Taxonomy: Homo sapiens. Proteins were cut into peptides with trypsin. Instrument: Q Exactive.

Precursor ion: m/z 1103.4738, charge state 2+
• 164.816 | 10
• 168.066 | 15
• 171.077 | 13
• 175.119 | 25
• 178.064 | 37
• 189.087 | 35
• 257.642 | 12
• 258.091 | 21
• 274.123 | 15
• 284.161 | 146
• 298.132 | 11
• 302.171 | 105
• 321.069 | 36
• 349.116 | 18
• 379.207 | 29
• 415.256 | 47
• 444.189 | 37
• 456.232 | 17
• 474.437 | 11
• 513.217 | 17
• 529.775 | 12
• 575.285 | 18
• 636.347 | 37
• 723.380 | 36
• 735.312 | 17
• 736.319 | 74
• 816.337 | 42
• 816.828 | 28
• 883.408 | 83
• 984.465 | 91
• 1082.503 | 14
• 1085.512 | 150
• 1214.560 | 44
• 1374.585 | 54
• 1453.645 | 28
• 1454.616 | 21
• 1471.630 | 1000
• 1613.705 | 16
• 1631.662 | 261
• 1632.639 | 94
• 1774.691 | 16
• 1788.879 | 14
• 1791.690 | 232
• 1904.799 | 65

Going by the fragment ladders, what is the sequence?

Precursor m/z = 1103.4738, charge = 2+, neutral mass = 2204.933 Da.

With water plus a proton (19.018) as the starting point, the y ladder from the C-terminus reads:
y1 175.119: +156.101 = R
y3 379.207: +204.088 = a mass that would fit F + G
y? 636.347: +257.140 = a mass that would fit E + K, or R + T
y? 723.380: +87.033 = S
y? 883.408: +160.028 = C(+57.02)
y? 984.465: +101.057 = T
y? 1085.512: +101.047 = T
y? 1214.560: +129.048 = a mass that would fit E
y? 1374.585: +160.025 = C(+57.02)
y? 1471.630: +97.045 = P
y? 1631.662: +160.032 = C(+57.02)
y? 1791.690: +160.028 = C(+57.02)
MH+ exceeds the last y ion by 414.25, corresponding to unidentified residues

b series read N-terminus first; origin at a proton (1.007):
b2 189.087: +188.080 = a mass that would fit G + M, or S + T
b3 302.171: +113.084 = L/I
b4 415.256: +113.085 = L/I
b5 575.285: +160.029 = C(+57.02)
b6 735.312: +160.027 = C(+57.02)

So far the sequence reads <gap 188.080>LLC[Carbamidomethyl]C[Carbamidomethyl]PC[Carbamidomethyl]<gap 129.048>TTC[Carbamidomethyl]S<gap 257.140><gap 204.088>R, with masses in place of the unread parts. Leu and Ile weigh the same, so both are written L.

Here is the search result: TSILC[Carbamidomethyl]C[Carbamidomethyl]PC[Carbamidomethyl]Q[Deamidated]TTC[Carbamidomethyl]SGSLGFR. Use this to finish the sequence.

- TS: calculated 188.080, observed 188.080
- Q[Deamidated]: calculated 129.043, observed 129.048
- GSL: calculated 257.138, observed 257.140
- GF: calculated 204.090, observed 204.088
The peptide's calculated mass is 2204.932 Da.

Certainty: almost certain
Peak labels:
* 171.077 = b(2)-H2O
* 175.119 = y(1)
* 189.087 = b(2)
* 258.091 = int C[Carbamidomethyl]P
* 274.123 = int LC[Carbamidomethyl]
* 284.161 = b(3)-H2O
* 302.171 = b(3)
* 321.069 = int C[Carbamidomethyl]C[Carbamidomethyl]
* 349.116 = int TC[Carbamidomethyl]S
* 379.207 = y(3)
* 415.256 = b(4)
* 575.285 = b(5)
* 636.347 = y(6)
* 723.380 = y(7)
* 735.312 = b(6)
* 736.319 = y(13)++
* 816.337 = y(14)++
* 883.408 = y(8)
* 984.465 = y(9)
* 1085.512 = y(10)
* 1214.560 = y(11)
* 1374.585 = y(12)
* 1454.616 = y(13)-NH3
* 1471.630 = y(13)
* 1631.662 = y(14)
* 1791.690 = y(15)
* 1904.799 = y(16)